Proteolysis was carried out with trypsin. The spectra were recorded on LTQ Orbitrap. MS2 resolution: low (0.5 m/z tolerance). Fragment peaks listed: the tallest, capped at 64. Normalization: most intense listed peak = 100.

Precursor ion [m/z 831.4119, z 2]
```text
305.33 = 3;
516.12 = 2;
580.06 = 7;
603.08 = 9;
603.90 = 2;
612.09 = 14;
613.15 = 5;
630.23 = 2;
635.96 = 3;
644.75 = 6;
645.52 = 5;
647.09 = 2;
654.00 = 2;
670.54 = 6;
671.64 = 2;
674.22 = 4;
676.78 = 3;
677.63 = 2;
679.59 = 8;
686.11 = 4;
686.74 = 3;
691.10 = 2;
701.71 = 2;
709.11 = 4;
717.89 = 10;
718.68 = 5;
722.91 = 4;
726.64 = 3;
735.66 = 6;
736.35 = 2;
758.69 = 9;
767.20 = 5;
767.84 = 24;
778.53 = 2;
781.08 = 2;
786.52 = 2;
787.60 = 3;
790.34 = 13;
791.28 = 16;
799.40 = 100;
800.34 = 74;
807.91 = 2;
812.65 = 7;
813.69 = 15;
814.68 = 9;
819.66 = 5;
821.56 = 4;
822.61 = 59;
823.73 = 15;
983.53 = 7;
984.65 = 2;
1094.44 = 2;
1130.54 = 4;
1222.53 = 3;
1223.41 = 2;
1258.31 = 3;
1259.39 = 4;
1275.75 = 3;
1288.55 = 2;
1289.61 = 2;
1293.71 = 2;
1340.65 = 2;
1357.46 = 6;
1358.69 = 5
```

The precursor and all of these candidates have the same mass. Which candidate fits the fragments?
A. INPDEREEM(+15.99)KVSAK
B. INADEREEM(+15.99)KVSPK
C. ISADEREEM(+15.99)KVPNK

A
b and y ions matched to peaks: 12 for A, 2 for B and 5 for C.

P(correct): 0.99
What each peak is: 305.33 -> y3, 603.08 -> y10-H2O^2+, 612.09 -> y10^2+, 679.59 -> y6, 717.89 -> y12^2+, 758.69 -> b13^2+, 790.34 -> y7-H2O, 822.61 -> precursor-H2O^2+, 983.53 -> b8, 984.65 -> b8 13C, 1130.54 -> b9, 1222.53 -> y10, 1223.41 -> y10 13C, 1340.65 -> b11-NH3